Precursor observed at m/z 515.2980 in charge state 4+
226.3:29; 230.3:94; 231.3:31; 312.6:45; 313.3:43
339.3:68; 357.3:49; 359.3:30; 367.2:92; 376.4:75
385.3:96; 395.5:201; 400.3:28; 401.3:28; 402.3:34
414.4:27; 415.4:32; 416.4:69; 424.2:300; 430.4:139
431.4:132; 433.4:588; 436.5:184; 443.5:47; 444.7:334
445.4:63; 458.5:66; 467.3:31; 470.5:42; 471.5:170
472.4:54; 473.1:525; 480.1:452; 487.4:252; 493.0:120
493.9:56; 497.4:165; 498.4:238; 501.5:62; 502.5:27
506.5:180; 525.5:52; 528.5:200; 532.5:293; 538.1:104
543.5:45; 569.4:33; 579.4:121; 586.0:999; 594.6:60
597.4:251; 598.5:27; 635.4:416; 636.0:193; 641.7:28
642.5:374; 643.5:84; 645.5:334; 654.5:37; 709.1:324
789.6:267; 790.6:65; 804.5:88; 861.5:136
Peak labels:
436.5  y7²⁺
493.0  y8²⁺
528.5  y9²⁺
586.0  y10²⁺
635.4  y11²⁺
709.1  y12²⁺
473.1  y12³⁺
543.5  b3
642.5  b4
789.6  b5
395.5  b5²⁺
594.6  b9²⁺
424.2  y11³⁺ or y3-NH3
538.1  b8²⁺ or y4
643.5  b4 isotope
790.6  b5 isotope
First choice: (tmt)-IISVFVDALPHVPEHR (confidence 0.98)
PTMs: a TMT 6/10/11-plex tag on the N-terminus; Formula: C93[13C]4H153N24[15N]O24; Precursor error: +0.2 ppm; Share of listed intensity explained: 43%; Bonds covered: 7 of 15; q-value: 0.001; Neutral mass: 2057.163 Da

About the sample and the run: Source species: Homo sapiens. Digestion enzyme: trypsin. Acquired on Orbitrap Fusion Lumos with CID. Fragments were measured at unit resolution, so match them within 0.5 m/z.